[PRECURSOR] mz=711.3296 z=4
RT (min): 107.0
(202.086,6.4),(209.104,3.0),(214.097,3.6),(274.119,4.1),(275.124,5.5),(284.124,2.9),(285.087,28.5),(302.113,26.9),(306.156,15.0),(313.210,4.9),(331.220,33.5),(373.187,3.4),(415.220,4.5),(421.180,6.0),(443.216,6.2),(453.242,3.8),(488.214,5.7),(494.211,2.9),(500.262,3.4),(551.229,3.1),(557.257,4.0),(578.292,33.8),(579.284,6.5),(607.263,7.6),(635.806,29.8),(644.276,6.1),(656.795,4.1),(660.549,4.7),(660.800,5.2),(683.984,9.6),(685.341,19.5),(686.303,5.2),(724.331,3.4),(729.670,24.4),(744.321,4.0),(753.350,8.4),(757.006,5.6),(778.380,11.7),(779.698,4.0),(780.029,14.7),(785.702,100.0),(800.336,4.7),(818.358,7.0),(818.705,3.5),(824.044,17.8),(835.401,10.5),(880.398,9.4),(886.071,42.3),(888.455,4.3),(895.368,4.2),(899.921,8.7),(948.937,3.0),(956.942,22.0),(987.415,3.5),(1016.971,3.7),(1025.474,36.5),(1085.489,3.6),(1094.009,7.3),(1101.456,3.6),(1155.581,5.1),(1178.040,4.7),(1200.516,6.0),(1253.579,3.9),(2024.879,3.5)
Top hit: SVWDPAHHNENWVDSYSTSIADRR
Match probability: 99%
Formula: C123H176N38O41
Calculated monoisotopic mass: 2841.2855 Da
Precursor error: +1.3 ppm
Cleavages seen: 15 of 23
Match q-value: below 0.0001
Protein's organism: Leishmania tarentolae
Measured neutral mass: 2841.289 Da
Residues the ladder does not order: S1-V2, S15-Y16, S17-D22
Assignments: y20^3 (785.702), y22^3 (886.071), y17^2 (1025.474), y10^2 (578.292), y2 (331.220), y11^2 (635.806), int WD (302.113), y18^3 (729.670), y16^2 (956.942), y12^2 (685.341), y21^3 (824.044), int PAH (306.156), y13^2 (778.380), y14^2 (835.401), y17^3 (683.984), y15^2 (899.921), y19^3 (753.350), y18^2 (1094.009), int PAHH (443.216), b11^2 (644.276), b4 (488.214), int HH (275.124), int PAHHNE (686.303), y10 (1155.581), y2-18 (313.210), y20^2 (1178.040), y8-17 (888.455), int WD-28 (274.119), int PAHHN (557.257), y11-17 (1253.579), y8^2 (453.242), y18-17^2 (1085.489), b3 (373.187), y4-17 (500.262), int AH (209.104), int DPA (284.124)

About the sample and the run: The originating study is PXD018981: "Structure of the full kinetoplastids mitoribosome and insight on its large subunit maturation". The study covers Leishmania tarentolae and Trypanosoma cruzi cruzi. Protease used: trypsin. Acquired on Q Exactive with HCD.